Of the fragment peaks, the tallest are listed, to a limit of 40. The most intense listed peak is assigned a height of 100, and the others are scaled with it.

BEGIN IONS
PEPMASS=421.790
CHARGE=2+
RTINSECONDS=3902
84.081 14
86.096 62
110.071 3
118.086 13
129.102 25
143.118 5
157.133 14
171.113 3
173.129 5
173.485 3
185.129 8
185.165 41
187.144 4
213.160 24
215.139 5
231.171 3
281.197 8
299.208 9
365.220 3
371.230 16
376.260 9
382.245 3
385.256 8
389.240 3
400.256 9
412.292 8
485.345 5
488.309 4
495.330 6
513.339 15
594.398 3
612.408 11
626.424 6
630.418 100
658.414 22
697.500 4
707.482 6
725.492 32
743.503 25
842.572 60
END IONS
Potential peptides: {"VIKLGTIV": "speculative", "VILKASIV": "speculative", "VLGKITLV": "speculative"}
The evidence is split between these peptides.
Precursor neutral mass: 841.565 Da
Fragment annotation, taking the likeliest candidate: y1 (118.086), y2 (231.171), y4 (389.240), y6 (630.418), y7 (743.503), b2 (213.160), b6 (612.408), b7 (725.492), y4-H2O (371.230), b6-H2O (594.398), b7-H2O (707.482), a2 (185.165), a7 (697.500), parent (842.572), LG-CO internal (143.118), LG internal (171.113), TI-CO internal (187.144), TI internal (215.139), KLG internal (299.208), KLGT internal (400.256), IKLG internal (412.292), Imm-K-NH3 (84.081), Imm-L/I (86.096)

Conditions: Biological source: Homo sapiens. Recorded for this sample: run type: fraction series; strain: SK-N-MC expressing HLA-A*02:01; material: cells; health: Ewing sarcoma; treatment: untreated; extract: HLA class I peptides (bb7.2 immunoprecipitation); fraction: 4. Which protease was used? None; the peptides were measured undigested. These spectra were measured on Orbitrap Fusion.